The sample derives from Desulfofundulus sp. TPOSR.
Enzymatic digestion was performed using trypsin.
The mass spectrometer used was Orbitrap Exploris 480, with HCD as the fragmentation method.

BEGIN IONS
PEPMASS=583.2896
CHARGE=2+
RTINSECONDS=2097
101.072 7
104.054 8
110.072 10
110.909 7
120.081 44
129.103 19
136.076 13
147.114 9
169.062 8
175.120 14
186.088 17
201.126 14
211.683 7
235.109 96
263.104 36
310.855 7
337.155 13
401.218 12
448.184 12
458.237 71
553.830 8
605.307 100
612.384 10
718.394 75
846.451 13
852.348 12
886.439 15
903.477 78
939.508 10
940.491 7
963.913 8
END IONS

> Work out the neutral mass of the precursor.
1164.565 Da, from (m/z − 1.00728) × 2.

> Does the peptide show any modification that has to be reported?
No, none.

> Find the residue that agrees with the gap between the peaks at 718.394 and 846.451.
A difference of 128.057 is observed; it matches glutamine (Q), residue mass 128.059.

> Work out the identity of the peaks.
175.120  y1 +R
401.218  y3 +PE
458.237  y4 +G
605.307  y5 +F
718.394  y6 +L
846.451  y7 +Q
903.477  y8 +G
263.104  b2 +DF
448.184  b4 +GQ
886.439  y8-NH3
235.109  a2
186.088  int GQ
101.072  immonium Q
120.081  immonium F

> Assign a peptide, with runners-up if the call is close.
DFGQLFGPER - 99%

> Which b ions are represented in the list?
b2 and b4.

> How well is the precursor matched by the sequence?
The theoretical m/z is 583.2855, which gives an error of +7.1 ppm.

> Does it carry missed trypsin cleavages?
No.